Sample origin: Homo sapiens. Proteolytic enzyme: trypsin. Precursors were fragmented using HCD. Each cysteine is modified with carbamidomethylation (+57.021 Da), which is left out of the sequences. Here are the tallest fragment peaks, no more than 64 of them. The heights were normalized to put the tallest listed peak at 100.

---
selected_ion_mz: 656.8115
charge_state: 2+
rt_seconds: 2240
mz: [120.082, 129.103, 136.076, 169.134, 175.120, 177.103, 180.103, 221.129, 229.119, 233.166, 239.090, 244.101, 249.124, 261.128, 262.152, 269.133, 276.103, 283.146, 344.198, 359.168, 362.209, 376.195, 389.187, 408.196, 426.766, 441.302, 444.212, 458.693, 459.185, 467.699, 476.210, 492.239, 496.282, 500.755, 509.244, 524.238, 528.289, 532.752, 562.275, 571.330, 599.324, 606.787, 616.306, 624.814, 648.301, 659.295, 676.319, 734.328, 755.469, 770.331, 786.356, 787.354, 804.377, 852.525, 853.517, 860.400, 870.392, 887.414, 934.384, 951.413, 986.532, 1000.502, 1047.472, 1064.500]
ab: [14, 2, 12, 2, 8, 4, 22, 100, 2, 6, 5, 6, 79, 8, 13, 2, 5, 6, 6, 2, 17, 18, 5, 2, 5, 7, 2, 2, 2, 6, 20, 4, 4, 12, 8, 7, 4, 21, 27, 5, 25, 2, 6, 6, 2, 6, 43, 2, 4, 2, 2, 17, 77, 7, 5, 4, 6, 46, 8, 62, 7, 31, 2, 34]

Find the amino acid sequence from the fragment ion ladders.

For precursor m/z 656.8115 and charge 2+: neutral mass 1311.608 Da.

y-ion ladder, read starting at the C-terminus, from H2O plus a proton (19.018):
y1 175.120: +156.102 = R
y2 262.152: +87.032 = S
y3 376.195: +114.043 = N
y4 562.275: +186.080 = W
y5 676.319: +114.044 = N
y6 804.377: +128.058 = Q
y7 951.413: +147.036 = M(+15.99)
y8 1064.500: +113.087 = L/I
What remains between the final y ion and the whole peptide (MH+)? 248.12 = possibly F + T

b series | from N-terminus | start H+ (1.007):
b2 249.124: +248.117 = possibly F + T
b3 362.209: +113.085 = L/I
b4 509.244: +147.035 = M(+15.99)

These steps get as far as {248.117}LM[Oxidation]QNWNSR, leaving the gaps open. L stands for leucine or isoleucine, which have the same mass.

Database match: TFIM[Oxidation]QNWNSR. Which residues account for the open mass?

- TF: calculated 248.116, observed 248.117
Peptide mass: 1311.603 Da (calculated).

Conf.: 0.99
Ions assigned: 221.129 (a2+) | 249.124 (b2+) | 804.377 (y6+) | 951.413 (y7+) | 887.414 (y7-CH4SO+) | 676.319 (y5+) | 1064.500 (y8+) | 1000.502 (y8-CH4SO+) | 562.275 (y4+) | 532.752 (y8++) | 476.210 (y7++) | 376.195 (y3+) | 362.209 (b3+) | 787.354 (y6-NH3+) | 120.082 (imm. F) | 262.152 (y2+) | 500.755 (y8-CH4SO++) | 509.244 (b4+) | 175.120 (y1+) | 934.384 (y7-NH3+) | 261.128 (internal IM[Oxidation]) | 524.238 (y8-NH3++) | 624.814 (precursor-CH4SO++) | 659.295 (y5-NH3+) | 467.699 (y7-NH3++) | 344.198 (b3-H2O+) | 276.103 (internal M[Oxidation]Q) | 389.187 (internal IM[Oxidation]Q) | 408.196 (internal FIM[Oxidation]) | 648.301 (precursor-NH3++) | 444.212 (y7-CH4SO++) | 359.168 (y3-NH3+) | 1047.472 (y8-NH3+)